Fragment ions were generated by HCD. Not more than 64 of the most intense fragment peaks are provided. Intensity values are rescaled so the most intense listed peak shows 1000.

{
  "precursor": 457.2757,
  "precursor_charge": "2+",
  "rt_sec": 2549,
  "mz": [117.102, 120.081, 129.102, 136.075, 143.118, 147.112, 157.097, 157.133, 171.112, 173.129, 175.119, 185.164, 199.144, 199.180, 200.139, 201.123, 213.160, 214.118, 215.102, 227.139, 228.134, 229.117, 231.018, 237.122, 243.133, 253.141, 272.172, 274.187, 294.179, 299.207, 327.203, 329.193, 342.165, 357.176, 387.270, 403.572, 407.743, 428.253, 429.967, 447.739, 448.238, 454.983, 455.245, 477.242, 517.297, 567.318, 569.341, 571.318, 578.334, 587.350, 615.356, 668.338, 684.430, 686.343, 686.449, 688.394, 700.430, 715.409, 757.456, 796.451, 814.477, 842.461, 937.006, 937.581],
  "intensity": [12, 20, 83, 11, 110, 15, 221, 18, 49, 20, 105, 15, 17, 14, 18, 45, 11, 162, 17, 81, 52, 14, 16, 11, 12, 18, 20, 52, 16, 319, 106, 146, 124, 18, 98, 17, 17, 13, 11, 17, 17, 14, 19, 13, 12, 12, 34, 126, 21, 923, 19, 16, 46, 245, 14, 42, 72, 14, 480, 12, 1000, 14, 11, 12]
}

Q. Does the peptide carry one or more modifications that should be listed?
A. No, nothing to report.

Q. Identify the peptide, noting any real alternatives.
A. {"VGGIEALVR": 0.99}

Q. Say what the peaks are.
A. a2 = 129.102, GI-CO internal = 143.118, b2 = 157.097, GI internal = 171.112, y1 = 175.119, LV-CO internal = 185.164, LV internal = 213.160, b3 = 214.118, GGI internal = 228.134, IE internal = 243.133, y2 = 274.187, y5++ = 294.179, a4 = 299.207, b4 = 327.203, GGIE internal = 357.176, y3 = 387.270, y8++ = 407.743, y5-H2O = 569.341, y5 = 587.350, y6 = 700.430, y7 = 757.456, y8 = 814.477